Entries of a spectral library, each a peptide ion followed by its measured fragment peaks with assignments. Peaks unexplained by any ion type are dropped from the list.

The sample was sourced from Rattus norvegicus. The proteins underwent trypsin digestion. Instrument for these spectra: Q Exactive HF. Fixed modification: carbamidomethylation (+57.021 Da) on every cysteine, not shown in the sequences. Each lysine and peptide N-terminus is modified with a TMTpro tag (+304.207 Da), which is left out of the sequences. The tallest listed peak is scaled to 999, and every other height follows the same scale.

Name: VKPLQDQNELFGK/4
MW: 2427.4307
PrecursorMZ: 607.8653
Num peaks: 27
120.081 580 F immonium
244.093 136 int(QD)
305.214 96 tag ion
339.203 49 int(PLQ)
404.282 144 b1
451.320 225 y1
454.230 74 int(PLQD)
508.341 929 y2
655.410 916 y3
768.494 187 y4
836.585 999 b2
897.536 32 y5
1018.727 150 a4
1046.721 632 b4
1146.785 99 a5
1174.780 642 b5
1272.783 43 b6-NH3
1289.807 769 b6
1389.871 99 a7
1417.866 443 b7
1503.918 66 a8
1514.885 48 b8-NH3
1531.909 448 b8
1632.957 164 a9
1643.926 128 b9-NH3
1660.951 941 b9
1774.037 60 b10
Match confidence: almost certain

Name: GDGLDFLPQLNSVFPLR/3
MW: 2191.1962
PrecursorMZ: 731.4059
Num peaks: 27
120.081 596 F immonium
175.119 157 y1
198.124 49 int(PQ-CO)
226.119 224 int(PQ)
305.215 43 tag ion
339.203 67 int(LPQ)
368.229 49 y3-NH3
385.256 113 y3
453.246 32 int(PQLN)
477.263 67 b2
532.324 118 y4
534.284 112 b3
631.392 62 y5
647.370 96 b4
718.425 108 y6
762.396 975 b5
815.440 39 y7-NH3
832.468 288 y7
881.471 94 a6
909.464 538 b6
945.552 297 y8
994.554 60 a7
1022.549 268 b7
1056.585 55 y9-NH3
1073.611 128 y9
1153.639 106 y10-NH3
1170.663 999 y10
Match confidence: almost certain

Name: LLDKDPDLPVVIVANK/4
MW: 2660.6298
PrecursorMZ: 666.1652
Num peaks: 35
169.133 80 int(PV-CO)
185.165 34 int(VI-CO)
197.128 78 int(PV)
213.087 31 int(DP)
213.160 26 int(VI)
296.197 46 int(PVV)
305.214 38 tag ion
326.171 12 int(PDL)
409.281 11 int(LPVV)
418.298 29 b1
451.320 89 y1
531.382 12 b2
548.337 30 y2-NH3
565.363 186 y2
619.373 27 y3-NH3
636.400 237 y3
646.409 27 b3
718.441 16 y4-NH3
735.468 109 y4
848.553 37 y5
947.621 12 y6
1078.711 44 b4
1175.725 11 b5-H2O
1193.738 421 b5
1387.808 29 b7-H2O
1405.818 794 b7
1490.908 38 a8
1500.891 45 b8-H2O
1518.901 999 b8
1615.953 123 b9
1687.027 58 a10
1715.022 409 b10
1786.096 24 a11
1814.090 199 b11
1927.175 20 b12
Match confidence: almost certain

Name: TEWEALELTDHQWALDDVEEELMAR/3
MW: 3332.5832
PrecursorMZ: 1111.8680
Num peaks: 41
110.071 473 H immonium
175.119 133 y1
266.125 88 int(HQ)
377.196 51 y3
406.262 65 b1
490.280 125 y4
535.304 112 b2
619.323 116 y5
721.384 114 b3
748.366 137 y6
850.426 367 b4
877.408 149 y7
921.466 545 b5
976.476 426 y8
1034.547 385 b6
1091.503 458 y9
1163.590 529 b7
1206.530 414 y10
1276.675 195 b8
1319.614 492 y11
1359.709 54 b9-H2O
1377.722 124 b9
1390.651 810 y12
1474.739 46 b10-H2O
1492.749 426 b10
1576.730 999 y13
1601.812 242 a11
1629.808 331 b11
1686.777 86 y14-H2O
1687.764 164 y14-NH3
1704.788 242 y14
1729.871 180 a12
1739.854 102 b12-H2O
1757.865 785 b12
1841.847 137 y15
1915.950 131 a13
1943.945 256 b13
1956.873 88 y16
1996.964 55 b14-H2O
2057.922 90 y17
2171.004 66 y18
Match confidence: almost certain